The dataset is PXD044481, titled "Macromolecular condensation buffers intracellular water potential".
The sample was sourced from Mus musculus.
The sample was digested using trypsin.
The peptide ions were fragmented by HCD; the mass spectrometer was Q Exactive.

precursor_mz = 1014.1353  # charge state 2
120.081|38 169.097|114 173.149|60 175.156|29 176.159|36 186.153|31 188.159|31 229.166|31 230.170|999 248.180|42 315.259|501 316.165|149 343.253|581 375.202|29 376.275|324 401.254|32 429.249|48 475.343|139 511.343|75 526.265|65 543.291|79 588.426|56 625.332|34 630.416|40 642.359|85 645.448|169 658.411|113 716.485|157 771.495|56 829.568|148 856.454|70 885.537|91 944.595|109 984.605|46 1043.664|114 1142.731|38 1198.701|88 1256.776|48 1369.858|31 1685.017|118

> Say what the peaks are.
376.275 is y1 +K[TMT6plex] | 475.343 is y2 +V | 588.426 is y3 +L | 645.448 is y4 +G | 716.485 is y5 +A | 829.568 is y6 +I | 944.595 is y7 +D | 1043.664 is y8 +V | 1142.731 is y9 +V | 1256.776 is y10 +N | 1369.858 is y11 +L | 1685.017 is y14 +PAF | 343.253 is b1 +[TMT6plex]-I | 511.343 is b3 +PA | 658.411 is b4 +F | 771.495 is b5 +L | 885.537 is b6 +N | 984.605 is b7 +V | 1198.701 is b9 +VD | 315.259 is a1 | 630.416 is a4 | 169.097 is int(PA) | 316.165 is int(PAF) | 375.202 is int(FLN) | 429.249 is int(PAFL) | 543.291 is int(PAFLN) | 642.359 is int(PAFLNV) | 120.081 is imm(F) | 230.170 is tag ion

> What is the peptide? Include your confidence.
{"[TMT6plex]-IPAFLNVVDIAGLVK[TMT6plex]": 0.99}

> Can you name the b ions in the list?
b1, b3, b4, b5, b6, b7 and b9.

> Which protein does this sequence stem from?
Obg-like ATPase 1 (Ola1, Q9CZ30), residues 84 to 98.

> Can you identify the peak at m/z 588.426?
m/z: 588.426 | Ion: y3 | Description: the last 3 residues (LVK), charge 1+

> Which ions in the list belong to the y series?
y1, y2, y3, y4, y5, y6, y7, y8, y9, y10, y11 and y14.